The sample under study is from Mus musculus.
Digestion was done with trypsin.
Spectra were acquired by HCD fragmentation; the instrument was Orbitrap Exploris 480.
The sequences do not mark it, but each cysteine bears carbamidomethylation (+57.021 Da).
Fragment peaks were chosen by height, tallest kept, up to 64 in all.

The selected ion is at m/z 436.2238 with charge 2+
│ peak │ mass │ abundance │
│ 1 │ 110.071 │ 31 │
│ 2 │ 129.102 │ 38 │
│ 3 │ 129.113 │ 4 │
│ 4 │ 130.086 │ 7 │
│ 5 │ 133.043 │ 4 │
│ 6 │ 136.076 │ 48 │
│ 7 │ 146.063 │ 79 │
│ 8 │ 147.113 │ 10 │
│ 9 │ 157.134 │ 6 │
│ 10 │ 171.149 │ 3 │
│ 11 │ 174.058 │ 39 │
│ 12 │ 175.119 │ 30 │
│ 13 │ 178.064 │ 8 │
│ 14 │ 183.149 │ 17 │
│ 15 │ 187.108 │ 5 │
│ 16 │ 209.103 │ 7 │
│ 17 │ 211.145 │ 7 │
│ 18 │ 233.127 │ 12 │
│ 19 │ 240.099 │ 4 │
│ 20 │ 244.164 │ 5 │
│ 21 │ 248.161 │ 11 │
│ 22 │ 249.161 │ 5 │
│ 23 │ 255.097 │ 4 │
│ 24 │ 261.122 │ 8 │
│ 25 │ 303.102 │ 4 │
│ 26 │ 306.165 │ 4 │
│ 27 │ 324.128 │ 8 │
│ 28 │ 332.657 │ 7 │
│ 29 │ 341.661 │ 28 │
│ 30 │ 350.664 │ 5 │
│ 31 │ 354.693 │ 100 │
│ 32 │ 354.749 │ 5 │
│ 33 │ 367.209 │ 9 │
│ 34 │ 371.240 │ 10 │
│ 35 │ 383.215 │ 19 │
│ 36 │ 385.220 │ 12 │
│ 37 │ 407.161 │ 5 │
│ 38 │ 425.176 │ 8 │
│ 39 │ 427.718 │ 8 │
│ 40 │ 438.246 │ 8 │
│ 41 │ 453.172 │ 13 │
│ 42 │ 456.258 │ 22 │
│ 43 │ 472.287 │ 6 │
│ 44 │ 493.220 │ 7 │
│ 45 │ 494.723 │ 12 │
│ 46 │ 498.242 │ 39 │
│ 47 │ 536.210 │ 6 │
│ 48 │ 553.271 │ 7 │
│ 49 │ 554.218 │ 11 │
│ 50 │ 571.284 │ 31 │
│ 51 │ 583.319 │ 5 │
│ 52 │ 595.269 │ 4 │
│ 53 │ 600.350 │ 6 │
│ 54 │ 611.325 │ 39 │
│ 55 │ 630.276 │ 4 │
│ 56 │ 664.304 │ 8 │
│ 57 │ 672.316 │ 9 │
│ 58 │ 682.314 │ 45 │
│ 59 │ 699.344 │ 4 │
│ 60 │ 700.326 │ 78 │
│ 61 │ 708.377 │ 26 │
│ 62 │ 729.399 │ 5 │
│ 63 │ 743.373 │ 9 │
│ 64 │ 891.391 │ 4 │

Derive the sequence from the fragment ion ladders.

Since the precursor at m/z 436.2238 has charge 2+, its neutral mass is 870.433 Da.

y series read C-terminus first; origin at water plus a proton (19.018):
y1 175.119: +156.101 = R
y3 383.215: +208.096 = a gap consistent with A + H
y4 498.242: +115.027 = D
y5 611.325: +113.083 = L/I
y6 708.377: +97.052 = P
Delta mass, final y ion to intact peptide (MH+): 163.06 = Y

Putting the steps together: YPLD<gap 208.096>R. This is not a full sequence. Mass does not tell L from I, so L stands for either.

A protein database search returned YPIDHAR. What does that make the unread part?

208.096 Da is HA, whose residues add up to 208.096.
Calculated mass 870.435 Da; observed 870.433 Da.

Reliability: fairly confident, 95%
Ions assigned:
| m/z | ion |
|---|---|
| 110.071 | Imm-H |
| 129.113 | Imm-R |
| 136.076 | Imm-Y |
| 175.119 | y1+ |
| 233.127 | a2+ |
| 261.122 | b2+ |
| 306.165 | y5++ |
| 324.128 | int(DHA) |
| 354.693 | y6++ |
| 383.215 | y3+ |
| 498.242 | y4+ |
| 611.325 | y5+ |
| 708.377 | y6+ |